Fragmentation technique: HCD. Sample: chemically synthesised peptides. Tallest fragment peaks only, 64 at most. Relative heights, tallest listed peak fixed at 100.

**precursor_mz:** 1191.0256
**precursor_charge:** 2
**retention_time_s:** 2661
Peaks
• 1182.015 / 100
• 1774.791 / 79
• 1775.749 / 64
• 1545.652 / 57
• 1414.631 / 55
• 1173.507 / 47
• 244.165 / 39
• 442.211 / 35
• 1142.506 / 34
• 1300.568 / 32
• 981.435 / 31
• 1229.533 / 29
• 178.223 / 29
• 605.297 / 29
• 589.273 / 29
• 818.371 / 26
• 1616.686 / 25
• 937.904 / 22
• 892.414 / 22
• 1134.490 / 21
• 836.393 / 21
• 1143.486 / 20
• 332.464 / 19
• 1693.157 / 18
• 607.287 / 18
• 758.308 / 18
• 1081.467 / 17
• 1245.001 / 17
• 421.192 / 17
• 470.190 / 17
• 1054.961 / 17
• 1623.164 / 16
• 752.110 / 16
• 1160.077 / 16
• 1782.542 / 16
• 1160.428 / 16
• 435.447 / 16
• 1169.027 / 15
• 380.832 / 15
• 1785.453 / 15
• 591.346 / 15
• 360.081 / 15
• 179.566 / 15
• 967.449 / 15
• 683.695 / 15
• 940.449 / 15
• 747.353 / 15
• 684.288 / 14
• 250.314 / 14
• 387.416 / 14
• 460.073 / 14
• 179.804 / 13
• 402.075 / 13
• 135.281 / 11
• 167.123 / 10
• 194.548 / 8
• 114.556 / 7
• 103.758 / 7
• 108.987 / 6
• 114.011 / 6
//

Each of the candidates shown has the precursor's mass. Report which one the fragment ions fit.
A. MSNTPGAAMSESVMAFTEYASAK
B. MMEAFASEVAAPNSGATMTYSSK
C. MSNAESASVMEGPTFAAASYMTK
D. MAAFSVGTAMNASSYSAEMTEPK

It is D, MAAFSVGTAMNASSYSAEMTEPK.

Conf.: 0.99
What each peak is:
244.17 y(2)
605.30 y(5)
892.41 y(8)
1142.51 y(10)
1229.53 y(11)
1300.57 y(12)
1414.63 y(13)
1545.65 y(14)
1616.69 y(15)
1774.79 y(17)
421.19 b(4)
607.29 b(6)
836.39 b(9)
967.45 b(10)
1081.47 b(11)
589.27 b(6)-H2O
747.35 b(8)-H2O
818.37 b(9)-H2O
1134.49 b(12)-H2O
1182.02 p-H2O 2+